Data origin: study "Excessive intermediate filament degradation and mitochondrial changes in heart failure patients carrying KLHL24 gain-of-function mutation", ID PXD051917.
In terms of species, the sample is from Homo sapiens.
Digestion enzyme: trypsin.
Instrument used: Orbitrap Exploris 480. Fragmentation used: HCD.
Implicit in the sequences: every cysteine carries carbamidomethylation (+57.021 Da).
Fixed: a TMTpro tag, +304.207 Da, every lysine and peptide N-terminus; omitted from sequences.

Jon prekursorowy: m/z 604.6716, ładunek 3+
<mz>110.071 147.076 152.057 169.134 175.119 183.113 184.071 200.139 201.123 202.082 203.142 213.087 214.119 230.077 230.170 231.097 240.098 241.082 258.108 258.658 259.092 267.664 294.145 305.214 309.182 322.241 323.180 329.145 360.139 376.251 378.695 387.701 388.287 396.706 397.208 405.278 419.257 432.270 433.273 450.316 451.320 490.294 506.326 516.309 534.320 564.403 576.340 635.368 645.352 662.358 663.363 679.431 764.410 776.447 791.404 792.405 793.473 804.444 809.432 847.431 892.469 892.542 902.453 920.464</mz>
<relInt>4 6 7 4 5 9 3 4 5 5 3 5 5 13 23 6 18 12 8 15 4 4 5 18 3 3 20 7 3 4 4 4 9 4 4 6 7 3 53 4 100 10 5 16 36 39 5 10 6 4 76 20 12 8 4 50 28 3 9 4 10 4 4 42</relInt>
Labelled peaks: 451.320 y(1), 564.403 y(2), 679.431 y(3), 793.473 y(4), 892.542 y(5), 433.273 b(1), 534.320 b(2), 663.363 b(3), 792.405 b(4), 920.464 b(5), 776.447 y(4)-NH3, 516.309 b(2)-H2O, 645.352 b(3)-H2O, 902.453 b(5)-H2O, 405.278 a(1), 506.326 a(2), 635.368 a(3), 764.410 a(4), 892.469 a(5), 202.082 internal ND-CO, 213.087 internal TE-H2O, 214.119 internal VN, 230.077 internal ND, 231.097 internal TE, 240.098 internal EQ-H2O, 241.082 internal EE-H2O, 258.108 internal EQ, 259.092 internal EE, 329.145 internal VND, 360.139 internal TEE, 305.214 tag ion
Putative peptide: QTEEQVNDLK (very strong)
Error: +0.4 ppm
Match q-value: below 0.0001
Organism: Homo sapiens
Observed mass: 1810.993 Da